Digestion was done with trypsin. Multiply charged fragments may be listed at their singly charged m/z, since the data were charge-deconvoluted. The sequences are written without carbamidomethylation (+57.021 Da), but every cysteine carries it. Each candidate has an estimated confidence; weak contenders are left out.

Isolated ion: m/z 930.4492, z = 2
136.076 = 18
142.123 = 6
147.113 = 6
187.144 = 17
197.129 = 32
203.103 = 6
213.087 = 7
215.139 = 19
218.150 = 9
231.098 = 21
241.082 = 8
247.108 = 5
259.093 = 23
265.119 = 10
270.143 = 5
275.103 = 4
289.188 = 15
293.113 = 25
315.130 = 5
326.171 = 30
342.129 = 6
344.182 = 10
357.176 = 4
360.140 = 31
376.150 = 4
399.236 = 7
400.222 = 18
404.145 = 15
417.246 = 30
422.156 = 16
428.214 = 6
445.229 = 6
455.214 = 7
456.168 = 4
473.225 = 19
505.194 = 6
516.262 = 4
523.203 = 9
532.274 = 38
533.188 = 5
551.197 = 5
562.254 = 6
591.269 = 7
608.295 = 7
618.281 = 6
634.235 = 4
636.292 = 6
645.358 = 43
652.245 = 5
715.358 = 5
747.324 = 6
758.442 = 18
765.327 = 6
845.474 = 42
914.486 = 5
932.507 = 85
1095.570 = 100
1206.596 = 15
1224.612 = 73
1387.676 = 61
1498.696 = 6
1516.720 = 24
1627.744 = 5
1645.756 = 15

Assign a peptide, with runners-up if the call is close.
LTEEYEYSSILDQAAK (confident)

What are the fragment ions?
y(10) at 1095.570 | y(9) at 932.507 | y(11) at 1224.612 | y(12) at 1387.676 | y(6) at 645.358 | y(8) at 845.474 | y(5) at 532.274 | b(2)-H2O at 197.129 | internal TEE at 360.140 | b(3)-H2O at 326.171 | y(4) at 417.246 | internal EY at 293.113 | y(13) at 1516.720 | internal EE at 259.093 | internal TE at 231.098 | b(2) at 215.139 | b(4) at 473.225 | y(7) at 758.442 | immonium Y at 136.076 | y(4)-NH3 at 400.222 | a(2) at 187.144 | internal EEY at 422.156 | y(3) at 289.188 | y(14) at 1645.756 | internal EEY-H2O at 404.145 | y(11)-H2O at 1206.596 | internal EY-CO at 265.119 | b(3) at 344.182 | internal TEEY at 523.203 | y(2) at 218.150 | internal EE-H2O at 241.082 | b(4)-H2O at 455.214 | a(5) at 608.295 | internal TE-H2O at 213.087 | y(4)-H2O at 399.236 | a(4) at 445.229 | internal TE-CO at 203.103 | b(6)-H2O at 747.324 | y(1) at 147.113 | internal TEE-H2O at 342.129 | b(5)-H2O at 618.281 | y(13)-H2O at 1498.696 | internal LDQA at 428.214 | b(6) at 765.327 | b(5) at 636.292 | internal DQA at 315.130 | y(14)-H2O at 1627.744 | internal EEYE at 551.197 | internal EY-H2O at 275.103 | internal LDQ at 357.176